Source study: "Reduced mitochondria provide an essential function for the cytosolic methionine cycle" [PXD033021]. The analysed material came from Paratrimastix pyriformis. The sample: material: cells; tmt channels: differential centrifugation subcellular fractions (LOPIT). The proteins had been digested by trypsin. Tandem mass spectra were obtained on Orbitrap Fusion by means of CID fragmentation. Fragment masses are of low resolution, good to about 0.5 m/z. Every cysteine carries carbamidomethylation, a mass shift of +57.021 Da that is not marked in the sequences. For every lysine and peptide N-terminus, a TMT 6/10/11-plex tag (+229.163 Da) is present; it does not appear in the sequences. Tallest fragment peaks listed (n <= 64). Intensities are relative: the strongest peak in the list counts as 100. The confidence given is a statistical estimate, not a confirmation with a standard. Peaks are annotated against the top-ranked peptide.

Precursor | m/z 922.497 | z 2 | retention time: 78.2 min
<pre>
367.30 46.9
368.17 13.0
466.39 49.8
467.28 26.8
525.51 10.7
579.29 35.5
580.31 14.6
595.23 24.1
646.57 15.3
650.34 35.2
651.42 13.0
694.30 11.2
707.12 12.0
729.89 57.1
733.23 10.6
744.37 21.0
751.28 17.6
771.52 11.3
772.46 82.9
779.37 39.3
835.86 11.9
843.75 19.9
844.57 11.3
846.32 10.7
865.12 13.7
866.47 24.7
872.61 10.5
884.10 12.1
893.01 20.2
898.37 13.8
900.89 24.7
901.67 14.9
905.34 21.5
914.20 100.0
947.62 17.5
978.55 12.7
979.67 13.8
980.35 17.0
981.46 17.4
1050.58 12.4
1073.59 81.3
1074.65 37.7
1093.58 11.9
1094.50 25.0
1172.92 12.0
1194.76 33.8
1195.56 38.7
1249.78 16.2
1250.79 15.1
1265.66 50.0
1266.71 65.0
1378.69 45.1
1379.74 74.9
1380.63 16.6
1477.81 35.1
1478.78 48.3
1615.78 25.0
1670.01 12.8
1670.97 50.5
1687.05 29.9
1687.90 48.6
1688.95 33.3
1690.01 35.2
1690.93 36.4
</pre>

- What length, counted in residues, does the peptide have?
  Residue count: 14.

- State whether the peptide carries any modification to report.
  The answer is no.

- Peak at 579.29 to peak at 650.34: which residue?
  Measured gap 71.05 versus residue mass 71.04: a match to alanine (A).

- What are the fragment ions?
  m/z 467.28: y3
m/z 595.23: y4
m/z 866.47: y7
m/z 980.35: y8
m/z 1093.58: y9
m/z 1194.76: y10
m/z 1265.66: y11
m/z 1378.69: y12
m/z 1477.81: y13
m/z 367.30: b1
m/z 466.39: b2
m/z 579.29: b3
m/z 650.34: b4
m/z 978.55: b7
m/z 525.51: b8(2+)
m/z 1249.78: b10
m/z 1670.01: b13
m/z 368.17: b1 isotope
m/z 580.31: b3 isotope
m/z 651.42: b4 isotope
m/z 1250.79: b10 isotope

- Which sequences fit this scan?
  HVLATLNAAEQYER - 99%

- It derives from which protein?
  Uncharacterized protein (PAPYR_7483, A0ABQ8UD57), residues 1374 to 1387.

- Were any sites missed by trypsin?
  It has none.